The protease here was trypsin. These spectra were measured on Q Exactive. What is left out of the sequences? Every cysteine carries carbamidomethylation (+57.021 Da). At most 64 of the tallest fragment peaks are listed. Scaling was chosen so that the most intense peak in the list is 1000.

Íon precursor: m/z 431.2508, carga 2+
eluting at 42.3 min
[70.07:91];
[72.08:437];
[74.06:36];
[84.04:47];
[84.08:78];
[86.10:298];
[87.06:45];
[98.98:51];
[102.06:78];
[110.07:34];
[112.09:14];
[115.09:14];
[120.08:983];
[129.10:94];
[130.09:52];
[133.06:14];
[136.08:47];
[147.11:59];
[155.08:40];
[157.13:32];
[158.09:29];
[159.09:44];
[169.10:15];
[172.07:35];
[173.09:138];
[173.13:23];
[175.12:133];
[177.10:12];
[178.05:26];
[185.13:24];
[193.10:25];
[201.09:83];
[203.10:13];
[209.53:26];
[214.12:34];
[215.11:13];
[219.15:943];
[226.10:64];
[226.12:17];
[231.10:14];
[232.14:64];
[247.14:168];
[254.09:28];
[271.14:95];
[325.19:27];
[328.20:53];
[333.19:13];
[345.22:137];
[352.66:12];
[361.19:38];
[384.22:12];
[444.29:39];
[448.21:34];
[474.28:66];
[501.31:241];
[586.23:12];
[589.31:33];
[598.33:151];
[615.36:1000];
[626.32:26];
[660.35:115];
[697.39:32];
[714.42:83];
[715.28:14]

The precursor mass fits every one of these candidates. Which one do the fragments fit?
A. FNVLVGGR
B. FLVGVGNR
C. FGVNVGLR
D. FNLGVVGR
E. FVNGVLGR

Final answer: E, FVNGVLGR. Ion matches (b and y): 5 for A, 2 for B, 4 for C, 3 for D and 8 for E.

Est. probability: 0.99
Peak assignments: {"immonium V": 72.08, "immonium L/I": 86.10, "immonium N": 87.06, "immonium R-NH3": 112.09, "immonium F": 120.08, "y(1)-NH3": 158.09, "int(NG)": 172.07, "y(1)": 175.12, "int(VN)": 214.12, "y(2)-NH3": 215.11, "a(2)": 219.15, "y(2)": 232.14, "b(2)": 247.14, "int(VNG)": 271.14, "y(3)-NH3": 328.20, "a(3)": 333.19, "y(3)": 345.22, "int(NGVL)": 384.22, "y(4)": 444.29, "y(5)": 501.31, "y(6)-NH3": 598.33, "y(6)": 615.36, "y(7)-NH3": 697.39, "y(7)": 714.42}